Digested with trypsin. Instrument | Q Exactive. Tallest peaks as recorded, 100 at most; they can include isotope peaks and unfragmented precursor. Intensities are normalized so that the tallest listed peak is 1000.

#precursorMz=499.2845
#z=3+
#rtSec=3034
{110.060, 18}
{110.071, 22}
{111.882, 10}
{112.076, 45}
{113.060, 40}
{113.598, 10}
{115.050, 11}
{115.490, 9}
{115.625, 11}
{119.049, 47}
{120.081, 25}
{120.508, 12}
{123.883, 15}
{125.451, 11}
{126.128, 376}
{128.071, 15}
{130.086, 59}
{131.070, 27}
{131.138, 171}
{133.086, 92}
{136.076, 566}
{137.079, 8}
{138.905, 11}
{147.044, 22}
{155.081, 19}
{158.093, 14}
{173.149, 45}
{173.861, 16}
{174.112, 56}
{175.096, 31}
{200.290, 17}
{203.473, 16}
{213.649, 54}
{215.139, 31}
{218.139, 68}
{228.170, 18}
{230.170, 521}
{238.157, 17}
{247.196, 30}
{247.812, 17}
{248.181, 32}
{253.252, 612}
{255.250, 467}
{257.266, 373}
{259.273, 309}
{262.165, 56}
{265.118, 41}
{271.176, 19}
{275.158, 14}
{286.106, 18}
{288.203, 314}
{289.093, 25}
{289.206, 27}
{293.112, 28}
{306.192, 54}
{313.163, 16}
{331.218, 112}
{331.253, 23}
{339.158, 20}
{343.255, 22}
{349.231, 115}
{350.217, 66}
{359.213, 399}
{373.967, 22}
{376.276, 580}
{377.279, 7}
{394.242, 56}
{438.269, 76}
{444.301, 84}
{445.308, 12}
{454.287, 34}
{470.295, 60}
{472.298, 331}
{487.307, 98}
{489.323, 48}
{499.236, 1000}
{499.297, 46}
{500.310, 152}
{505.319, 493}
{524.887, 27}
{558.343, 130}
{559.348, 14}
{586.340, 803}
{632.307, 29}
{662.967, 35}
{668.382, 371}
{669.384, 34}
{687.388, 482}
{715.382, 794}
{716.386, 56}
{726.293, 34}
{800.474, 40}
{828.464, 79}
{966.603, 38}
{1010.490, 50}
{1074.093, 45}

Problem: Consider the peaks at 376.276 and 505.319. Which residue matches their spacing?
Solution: Gap of 129.043 observed, consistent with residue mass 129.043 for glutamate (E).

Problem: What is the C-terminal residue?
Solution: Lysine, written K.

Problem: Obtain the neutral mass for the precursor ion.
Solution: The neutral mass is 1494.832 Da, from (m/z − 1.00728) × 3.

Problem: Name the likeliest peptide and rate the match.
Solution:
1. [TMT6plex]-ELNELYEK[TMT6plex] (99%)

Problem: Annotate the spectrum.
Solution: 126.128 reporter, 131.138 reporter, 136.076 imm(Y), 137.079 imm(Y) isotope, 230.170 whole tag, 265.118 internal YE-CO, 293.112 internal YE, 331.218 a1, 359.213 b1, 376.276 y1, 377.279 y1 isotope, 444.301 a2, 445.308 a2 isotope, 454.287 b2-H2O, 472.298 b2, 487.307 y2-H2O, 505.319 y2, 558.343 a3, 559.348 a3 isotope, 586.340 b3, 668.382 y3, 669.384 y3 isotope, 687.388 a4, 715.382 b4, 716.386 b4 isotope, 800.474 a5, 828.464 b5

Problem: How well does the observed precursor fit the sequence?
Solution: Compared with the calculated m/z (499.2851), the error amounts to -1.3 ppm.